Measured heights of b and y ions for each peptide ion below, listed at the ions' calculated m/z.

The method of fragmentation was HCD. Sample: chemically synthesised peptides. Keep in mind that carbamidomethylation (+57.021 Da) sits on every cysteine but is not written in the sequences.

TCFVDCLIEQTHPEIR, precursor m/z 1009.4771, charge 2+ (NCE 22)
175.12 13 y1
262.09 14 b2
288.20 18 y2
409.15 12 b3
514.30 100 y4
623.25 12 b5
651.36 21 y5
698.36 12 y11^2
752.40 20 y6
755.87 10 y12^2
805.40 12 y13^2
878.94 23 y14^2
880.46 20 y7
1122.59 14 y9
1367.60 8 b11
1395.70 20 y11
1504.66 43 b12
1510.73 17 y12

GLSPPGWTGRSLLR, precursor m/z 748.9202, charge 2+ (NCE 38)
171.11 39 b2
175.12 76 y1
258.14 17 b3
288.20 5 y2
488.32 7 y4
494.79 6 y8^2
571.83 19 y10^2
620.35 100 y11^2
663.87 30 y12^2
1045.59 5 y9
1142.64 16 y10
1239.70 5 y11
1322.72 7 b13

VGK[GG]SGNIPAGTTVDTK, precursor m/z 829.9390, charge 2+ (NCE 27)
147.11 2 y1
248.16 10 y2
363.19 6 y3
399.24 21 b3
462.26 3 y4
486.27 6 b4
543.29 3 b5
563.30 6 y5
657.33 5 b6
721.37 8 y7
751.89 10 y14^2
770.42 44 b7
780.40 7 y15^2
792.41 3 y8
889.46 100 y9
938.51 4 b9
1002.55 11 y10
1116.59 4 y11
1173.61 14 y12
1260.64 26 y13
1296.69 3 b13
1411.72 5 b14

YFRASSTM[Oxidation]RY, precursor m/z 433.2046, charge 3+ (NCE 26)
182.08 3 y1
234.12 2 b3^2
269.64 2 b4^2
293.64 5 y4^2
311.14 2 b2
313.16 5 b5^2
337.15 2 y5^2
338.18 3 y2
467.24 2 b3
485.22 18 y3
494.24 28 y8^2
538.28 3 b4
558.77 8 b9^2
567.77 100 y9^2
586.27 13 y4
625.31 9 b5
673.30 6 y5
712.34 5 b6

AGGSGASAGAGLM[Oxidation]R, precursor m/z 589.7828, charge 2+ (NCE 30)
129.07 9 b2
186.09 12 b3
273.12 17 b4
330.14 16 b5
389.70 3 y8^2
401.18 16 b6
453.73 2 y10^2
488.21 10 b7
497.24 6 y11^2
525.75 5 y12^2
554.26 5 y13^2
559.25 5 b8
563.30 18 y5
620.32 82 y6
691.36 55 y7
778.39 100 y8
849.42 26 y9
906.45 41 y10
993.48 7 y11
1050.50 3 y12
1107.52 2 y13

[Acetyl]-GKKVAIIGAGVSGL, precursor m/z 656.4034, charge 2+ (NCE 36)
132.10 92 y1
189.12 86 y2
228.13 21 b2
276.16 100 y3
356.23 42 b3
375.22 10 y4
405.27 6 b8^2
432.25 7 y5
440.78 7 b9^2
455.30 71 b4
469.30 26 b10^2
526.33 65 b5
560.30 18 y7
562.35 7 b12^2
639.42 87 b6
673.39 19 y8
752.50 63 b7
809.52 21 b8
880.56 30 b9
937.58 99 b10
1036.65 30 b11

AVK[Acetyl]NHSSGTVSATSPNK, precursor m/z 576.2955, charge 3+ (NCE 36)
131.08 9 y2^2
147.11 9 y1
171.11 19 b2
261.16 7 y2
358.21 100 y3
445.24 30 y4
546.29 41 y5
592.32 7 b5
617.33 31 y6
679.35 6 b6
704.36 98 y7
778.89 7 y15^2
803.43 17 y8
823.41 7 b8
924.45 24 b9
1023.52 5 b10